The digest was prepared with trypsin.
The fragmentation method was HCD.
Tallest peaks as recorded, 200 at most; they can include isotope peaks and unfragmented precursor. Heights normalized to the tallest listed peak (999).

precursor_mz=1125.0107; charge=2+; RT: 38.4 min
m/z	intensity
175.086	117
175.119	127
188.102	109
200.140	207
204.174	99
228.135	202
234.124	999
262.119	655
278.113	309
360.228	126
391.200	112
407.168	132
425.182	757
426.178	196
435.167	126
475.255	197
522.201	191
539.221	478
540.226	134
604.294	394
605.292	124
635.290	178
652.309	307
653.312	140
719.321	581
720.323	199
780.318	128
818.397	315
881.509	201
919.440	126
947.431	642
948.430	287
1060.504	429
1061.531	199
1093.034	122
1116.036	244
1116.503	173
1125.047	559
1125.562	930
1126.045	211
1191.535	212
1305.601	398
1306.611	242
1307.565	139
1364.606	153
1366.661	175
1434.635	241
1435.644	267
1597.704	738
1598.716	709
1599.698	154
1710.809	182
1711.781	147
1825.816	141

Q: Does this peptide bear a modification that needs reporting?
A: No, none.

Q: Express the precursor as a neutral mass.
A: The value is 2248.007 Da, the product of (m/z − 1.00728) and 2.

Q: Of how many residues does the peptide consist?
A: Peptide length = 18 residues.

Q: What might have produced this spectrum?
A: NFYNIYENMIEVDEDNVK
How sure: 0.99

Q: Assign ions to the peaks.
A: 234.124 a2 | 425.182 b3 | 1597.704 y13 | 1598.716 y13 13C | 262.119 b2 | 947.431 y8 | 719.321 y6 | 539.221 b4 | 1060.504 y9 | 1305.601 y11 | 604.294 y5 | 818.397 y7 | 278.113 internal YN | 652.309 b5 | 948.430 y8 13C | 1435.644 y12 13C | 1306.611 y11 13C | 1434.635 y12 | 1191.535 y10 | 200.140 internal NI-CO | 228.135 internal NI | 720.323 y6 13C | 475.255 y4 | 522.201 b4-NH3 | 1710.809 y14 | 635.290 b5-NH3 | 1116.503 parent-NH3 2+ | 653.312 b5 13C | 540.226 b4 13C | 407.168 b3-H2O | 360.228 y3 | 605.292 y5 13C | 391.200 internal YNI

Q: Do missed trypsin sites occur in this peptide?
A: Missed cleavages: none.

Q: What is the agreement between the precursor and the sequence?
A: Calculated m/z 1125.0070 implies an error of +3.3 ppm.